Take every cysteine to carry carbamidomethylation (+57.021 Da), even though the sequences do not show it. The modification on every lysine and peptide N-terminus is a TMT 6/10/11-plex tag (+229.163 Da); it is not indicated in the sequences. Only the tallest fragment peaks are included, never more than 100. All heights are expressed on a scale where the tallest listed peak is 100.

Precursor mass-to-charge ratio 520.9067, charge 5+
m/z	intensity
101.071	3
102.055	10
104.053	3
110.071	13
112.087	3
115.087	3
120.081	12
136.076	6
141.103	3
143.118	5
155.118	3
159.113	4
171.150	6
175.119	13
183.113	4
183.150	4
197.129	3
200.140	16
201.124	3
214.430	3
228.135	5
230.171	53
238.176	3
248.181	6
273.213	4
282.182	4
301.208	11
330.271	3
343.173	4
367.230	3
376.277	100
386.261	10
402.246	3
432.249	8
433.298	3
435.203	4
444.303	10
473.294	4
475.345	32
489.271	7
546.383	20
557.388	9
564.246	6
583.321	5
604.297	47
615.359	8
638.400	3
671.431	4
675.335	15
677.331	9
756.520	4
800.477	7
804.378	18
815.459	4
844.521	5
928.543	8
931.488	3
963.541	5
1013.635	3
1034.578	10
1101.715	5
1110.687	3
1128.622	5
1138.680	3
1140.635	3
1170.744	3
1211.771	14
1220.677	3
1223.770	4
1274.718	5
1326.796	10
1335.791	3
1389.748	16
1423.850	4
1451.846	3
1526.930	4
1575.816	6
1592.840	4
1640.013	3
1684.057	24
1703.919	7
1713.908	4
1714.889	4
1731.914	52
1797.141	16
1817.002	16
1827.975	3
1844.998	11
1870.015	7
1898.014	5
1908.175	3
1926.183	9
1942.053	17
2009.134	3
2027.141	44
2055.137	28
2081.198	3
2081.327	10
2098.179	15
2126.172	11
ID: AMGDAEIKDGERLPLAVK
Confidence in the match: 99%
Alternatives: nothing close
Modified residues: only the fixed ones; Elemental formula: C106[13C]12H201N26[15N]3O33S; Calculated mass: 2599.4976 Da; Mass error: -0.2 ppm; Intensity explained: 68%; Neutral mass: 2599.497 Da; Order taken from the database: G10-E11
Annotation: 376.277 (y1), 475.345 (y2), 238.176 (y2^2), 546.383 (y3), 756.520 (y5), 1211.771 (y9), 1326.796 (y10), 1684.057 (y11), 1797.141 (y12), 1926.183 (y13), 301.208 (b1), 432.249 (b2), 489.271 (b3), 604.297 (b4), 675.335 (b5), 804.378 (b6), 1274.718 (b8), 1389.748 (b9), 1575.816 (b11), 1731.914 (b12), 1844.998 (b13), 1942.053 (b14), 2055.137 (b15), 2126.172 (b16), 1908.175 (y13-H2O), 1713.908 (b12-H2O), 1714.889 (b12-NH3), 1827.975 (b13-NH3), 273.213 (a1), 1703.919 (a12), 1817.002 (a13), 2027.141 (a15), 2098.179 (a16), 282.182 (internal PLA), 343.173 (internal GER), 473.294 (internal KD), 671.431 (internal AEIK), 102.055 (immonium E), 104.053 (immonium M), 112.087 (immonium R-NH3), 230.171 (tag ion)

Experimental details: This sample is of Homo sapiens origin. Sample details: strain: iPSC line with NKX2-1 GFP and SFTPC tdTomato reporters; material: iPSC-derived alveolar epithelial type 2 cells; genotype: doxycycline-inducible KRAS G12D in AAVS1; extract: whole proteome; tmt mix: doxycycline vs vehicle. The sample was digested using trypsin. Acquisition instrument: Q Exactive HF-X. Peaks come from MaxQuant's processed lists, in which most multiply charged fragments are given as 1+.